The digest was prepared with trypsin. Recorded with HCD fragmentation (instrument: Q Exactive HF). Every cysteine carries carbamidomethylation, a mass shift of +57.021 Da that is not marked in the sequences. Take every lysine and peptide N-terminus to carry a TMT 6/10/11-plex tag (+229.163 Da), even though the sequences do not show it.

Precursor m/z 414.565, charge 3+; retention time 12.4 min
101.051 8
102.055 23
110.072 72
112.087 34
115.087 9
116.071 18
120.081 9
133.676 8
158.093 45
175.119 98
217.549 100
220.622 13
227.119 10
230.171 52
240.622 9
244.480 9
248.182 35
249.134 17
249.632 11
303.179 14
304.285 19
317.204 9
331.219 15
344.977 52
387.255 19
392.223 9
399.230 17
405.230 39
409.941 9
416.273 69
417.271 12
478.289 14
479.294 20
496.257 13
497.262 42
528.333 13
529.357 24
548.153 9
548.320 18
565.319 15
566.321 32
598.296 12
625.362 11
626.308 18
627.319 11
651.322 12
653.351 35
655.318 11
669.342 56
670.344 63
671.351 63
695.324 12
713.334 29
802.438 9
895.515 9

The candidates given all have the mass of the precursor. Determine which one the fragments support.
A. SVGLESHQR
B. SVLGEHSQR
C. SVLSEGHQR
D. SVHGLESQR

C, namely SVLSEGHQR.

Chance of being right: 99%
Fragment assignments: 102.06 [imm. E] | 110.07 [imm. H] | 112.09 [imm. R-NH3] | 158.09 [y(1)-NH3] | 175.12 [y(1)] | 220.62 [y(3)^2] | 230.17 [cleaved tag] | 240.62 [y(4)-NH3^2] | 249.13 [y(4)^2] | 303.18 [y(2)] | 317.20 [b(1)] | 416.27 [b(2)] | 497.26 [y(4)] | 529.36 [b(3)] | 626.31 [y(5)] | 695.32 [y(6)-H2O] | 713.33 [y(6)]